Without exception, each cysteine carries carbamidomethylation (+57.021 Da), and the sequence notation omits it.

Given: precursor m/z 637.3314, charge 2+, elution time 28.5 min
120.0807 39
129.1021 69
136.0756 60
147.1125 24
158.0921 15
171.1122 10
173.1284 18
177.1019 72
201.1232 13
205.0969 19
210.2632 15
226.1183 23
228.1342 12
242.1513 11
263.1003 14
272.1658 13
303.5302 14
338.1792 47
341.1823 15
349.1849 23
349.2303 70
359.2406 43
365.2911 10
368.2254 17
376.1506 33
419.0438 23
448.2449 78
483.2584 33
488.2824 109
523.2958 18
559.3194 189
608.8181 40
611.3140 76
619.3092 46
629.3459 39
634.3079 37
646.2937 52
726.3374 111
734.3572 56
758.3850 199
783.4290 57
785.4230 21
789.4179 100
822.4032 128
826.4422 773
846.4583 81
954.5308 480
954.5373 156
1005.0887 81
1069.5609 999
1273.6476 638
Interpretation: GFDKD(-18.01)GLAEALR
Certainty: probable
PTMs: dehydration on D5 | Molecular formula: C56H88N16O18 | Explained intensity: 59% | Cleavages seen: 7 of 11 | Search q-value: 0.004 | Measured neutral mass: 1272.648 Da | Order taken from the database: D5-L7, A10-R12
Peak labels: 359.2406 is y(3), 488.2824 is y(4), 559.3194 is y(5), 826.4422 is y(8), 954.5373 is y(9), 1069.5609 is y(10), 608.8181 is y(11) 2+, 205.0969 is b(2), 158.0921 is y(1)-NH3, 177.1019 is a(2), 1273.6476 is prec, 171.1122 is int. GL, 226.1183 is int. KD(-18.01), 242.1513 is int. GLA, 263.1003 is int. FD, 120.0807 is immonium F

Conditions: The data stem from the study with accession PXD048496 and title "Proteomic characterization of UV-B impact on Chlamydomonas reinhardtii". The sample originates from Chlamydomonas reinhardtii. Digestion of the proteins employed trypsin. Instrument used: Q Exactive HF.